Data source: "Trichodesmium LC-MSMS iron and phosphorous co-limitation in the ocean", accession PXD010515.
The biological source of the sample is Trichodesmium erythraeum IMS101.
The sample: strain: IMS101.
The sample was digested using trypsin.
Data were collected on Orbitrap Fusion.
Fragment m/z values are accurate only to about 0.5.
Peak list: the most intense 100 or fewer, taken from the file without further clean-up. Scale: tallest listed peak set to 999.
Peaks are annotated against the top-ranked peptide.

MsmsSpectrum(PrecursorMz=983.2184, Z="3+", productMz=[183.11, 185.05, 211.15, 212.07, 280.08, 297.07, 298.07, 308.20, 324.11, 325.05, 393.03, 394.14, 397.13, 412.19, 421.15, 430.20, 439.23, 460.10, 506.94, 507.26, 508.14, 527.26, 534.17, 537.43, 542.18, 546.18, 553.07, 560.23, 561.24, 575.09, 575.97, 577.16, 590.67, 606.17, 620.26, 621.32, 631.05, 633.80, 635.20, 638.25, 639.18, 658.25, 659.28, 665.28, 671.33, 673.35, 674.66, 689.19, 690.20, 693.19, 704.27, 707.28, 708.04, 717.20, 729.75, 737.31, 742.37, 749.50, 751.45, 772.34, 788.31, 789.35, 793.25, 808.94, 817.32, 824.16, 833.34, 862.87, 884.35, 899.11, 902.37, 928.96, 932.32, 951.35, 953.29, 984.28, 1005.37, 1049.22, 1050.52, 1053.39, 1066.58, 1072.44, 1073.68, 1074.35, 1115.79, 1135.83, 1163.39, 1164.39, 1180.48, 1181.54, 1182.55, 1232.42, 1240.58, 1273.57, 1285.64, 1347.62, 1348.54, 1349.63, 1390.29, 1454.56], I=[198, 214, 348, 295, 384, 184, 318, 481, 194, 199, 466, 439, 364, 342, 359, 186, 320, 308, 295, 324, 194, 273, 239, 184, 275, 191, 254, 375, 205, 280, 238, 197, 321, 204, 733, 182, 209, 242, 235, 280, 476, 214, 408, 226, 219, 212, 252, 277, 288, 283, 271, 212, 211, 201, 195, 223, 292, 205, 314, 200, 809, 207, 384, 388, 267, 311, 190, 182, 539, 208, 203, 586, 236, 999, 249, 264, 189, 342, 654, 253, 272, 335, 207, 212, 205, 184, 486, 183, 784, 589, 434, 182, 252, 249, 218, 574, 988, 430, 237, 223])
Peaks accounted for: 560.23: y5; 689.19: y6 +E; 788.31: y7 +V; 951.35: y8 +Y; 1050.52: y9 +V; 1347.62: y12 +PSL; 884.35: y16++; 211.15: b2 +LP; 325.05: b3 +N; 638.25: b6 +ISI; 751.45: b7 +L; 1066.58: b10 +SVE; 1180.48: b11 +N; 542.18: y5-H2O; 421.15: b4-NH3; 620.26: b6-H2O; 183.11: a2; 297.07: a3; 789.35: y7 isotope; 1181.54: b11 isotope
Putative peptide: LPNISILSVENPPLIPSLVYVENVAEK
Match confidence: high
Modifications: none
Formula: C136H223N31O41
Calculated monoisotopic mass: 2946.6318 Da
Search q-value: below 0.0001
Source protein: Heat shock protein 70 (Tery_0893, Q117N0)
Protein positions: 29-55
Organism: Trichodesmium erythraeum